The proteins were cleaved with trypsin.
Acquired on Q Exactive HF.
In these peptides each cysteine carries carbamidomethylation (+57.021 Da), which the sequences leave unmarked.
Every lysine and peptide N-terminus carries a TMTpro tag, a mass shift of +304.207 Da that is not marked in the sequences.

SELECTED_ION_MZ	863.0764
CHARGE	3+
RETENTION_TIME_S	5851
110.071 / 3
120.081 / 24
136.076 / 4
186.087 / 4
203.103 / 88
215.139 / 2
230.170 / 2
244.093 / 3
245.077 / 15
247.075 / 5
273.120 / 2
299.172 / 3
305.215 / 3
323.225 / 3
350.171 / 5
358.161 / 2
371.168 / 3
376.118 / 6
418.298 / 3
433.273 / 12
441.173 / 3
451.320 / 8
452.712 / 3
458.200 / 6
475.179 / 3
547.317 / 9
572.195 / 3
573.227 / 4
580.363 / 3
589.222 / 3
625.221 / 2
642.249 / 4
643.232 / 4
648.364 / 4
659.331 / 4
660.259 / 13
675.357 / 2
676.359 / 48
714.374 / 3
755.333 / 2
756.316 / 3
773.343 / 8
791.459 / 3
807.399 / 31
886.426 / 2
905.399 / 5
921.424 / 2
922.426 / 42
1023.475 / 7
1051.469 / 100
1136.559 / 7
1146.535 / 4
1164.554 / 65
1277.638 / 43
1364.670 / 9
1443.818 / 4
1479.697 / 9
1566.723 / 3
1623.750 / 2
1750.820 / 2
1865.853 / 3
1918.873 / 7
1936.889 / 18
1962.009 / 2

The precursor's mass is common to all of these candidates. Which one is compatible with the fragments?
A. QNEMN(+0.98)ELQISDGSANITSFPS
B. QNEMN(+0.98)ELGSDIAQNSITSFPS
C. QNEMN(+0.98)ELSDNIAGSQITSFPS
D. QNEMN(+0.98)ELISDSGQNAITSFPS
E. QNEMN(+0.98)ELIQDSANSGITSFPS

D

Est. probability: 0.99
Peak assignments:
| m/z | ion |
|---|---|
| 203.103 | y2 |
| 350.171 | y3 |
| 433.273 | b1 |
| 547.317 | b2 |
| 676.359 | b3 |
| 807.399 | b4 |
| 922.426 | b5 |
| 1051.469 | b6 |
| 1164.554 | b7 |
| 1277.638 | b8 |
| 1364.670 | b9 |
| 1479.697 | b10 |
| 1566.723 | b11 |
| 1623.750 | b12 |
| 1865.853 | b14 |
| 1936.889 | b15 |
| 659.331 | b3-NH3 |
| 905.399 | b5-NH3 |
| 1146.535 | b7-H2O |
| 1918.873 | b15-H2O |
| 648.364 | a3 |
| 1023.475 | a6 |
| 1136.559 | a7 |
| 186.087 | int GQ |
| 215.139 | int IT |
| 244.093 | int NE |
| 245.077 | int N(+0.98)E |
| 247.075 | int MN(+0.98) |
| 273.120 | int SGQ |
| 299.172 | int NAI |
| 358.161 | int N(+0.98)EL |
| 371.168 | int GQNA |
| 376.118 | int EMN(+0.98) |
| 120.081 | immonium F |
| 305.215 | intact tag |